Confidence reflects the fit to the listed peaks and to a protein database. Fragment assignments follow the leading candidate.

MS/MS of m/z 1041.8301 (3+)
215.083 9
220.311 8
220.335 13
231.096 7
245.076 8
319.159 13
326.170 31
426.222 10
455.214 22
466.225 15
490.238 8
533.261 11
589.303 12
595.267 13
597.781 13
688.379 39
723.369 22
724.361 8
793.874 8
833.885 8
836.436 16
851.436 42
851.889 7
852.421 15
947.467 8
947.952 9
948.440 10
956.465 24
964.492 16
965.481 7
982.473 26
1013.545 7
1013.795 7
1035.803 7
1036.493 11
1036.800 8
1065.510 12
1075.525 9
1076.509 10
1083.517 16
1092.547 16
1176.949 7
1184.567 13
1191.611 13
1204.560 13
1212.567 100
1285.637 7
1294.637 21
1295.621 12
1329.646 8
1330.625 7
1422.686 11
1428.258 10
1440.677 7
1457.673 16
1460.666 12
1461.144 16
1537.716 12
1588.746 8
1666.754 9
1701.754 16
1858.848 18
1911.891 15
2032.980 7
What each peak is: 319.159 (y3 +DGK), 466.225 (y4 +F), 595.267 (y5 +E), 723.369 (y6 +K), 836.436 (y7 +L), 964.492 (y8 +Q), 1092.547 (y9 +Q), 1191.611 (y10 +V), 1294.637 (y11 +C), 1457.673 (y12 +Y), 793.874 (y13++ +E), 1701.754 (y14 +D), 1911.891 (y16 +PI), 956.465 (y16++), 490.238 (b4), 589.303 (b5 +V), 688.379 (b6 +V), 851.436 (b7 +Y), 426.222 (b7++), 982.473 (b8 +M), 1083.517 (b9 +T), 1212.567 (b10 +E), 1422.686 (b12 +PI), 1537.716 (b13 +D), 1666.754 (b14 +E), 833.885 (b14++), 1329.646 (b22++), 1460.666 (b24++ +FD), 947.467 (y8-NH3), 1075.525 (y9-NH3), 1440.677 (y12-NH3), 947.952 (y16-NH3++), 1065.510 (b9-H2O), 533.261 (b9-H2O++), 597.781 (b10-H2O++), 1184.567 (a10), 1035.803 (precursor-H2O+++), 231.096 (internal TE), 245.076 (internal DE), 326.170 (internal PID)
Best candidate: RGFEVVYMTEPIDEYCVQQLKEFDGK
How sure: 0.99
Mass error: -1.4 ppm
Bonds covered: 20 of 25
Protein match: Heat shock protein HSP 90-beta (HSP90AB1, P08238)
Observed mass: 3122.468 Da

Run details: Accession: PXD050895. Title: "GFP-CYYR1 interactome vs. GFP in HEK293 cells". Taxonomy: Homo sapiens. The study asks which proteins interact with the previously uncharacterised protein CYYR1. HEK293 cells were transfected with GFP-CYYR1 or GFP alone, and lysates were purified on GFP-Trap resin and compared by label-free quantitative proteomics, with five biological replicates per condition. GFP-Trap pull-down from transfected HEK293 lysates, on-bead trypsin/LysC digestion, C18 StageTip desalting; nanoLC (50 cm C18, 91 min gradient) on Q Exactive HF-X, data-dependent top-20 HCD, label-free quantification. Experimental condition: strain: HEK293; material: cell lysate; extract: GFP-Trap affinity pull-down. Protease used: trypsin. Fragmentation by HCD; spectra measured on Q Exactive HF-X.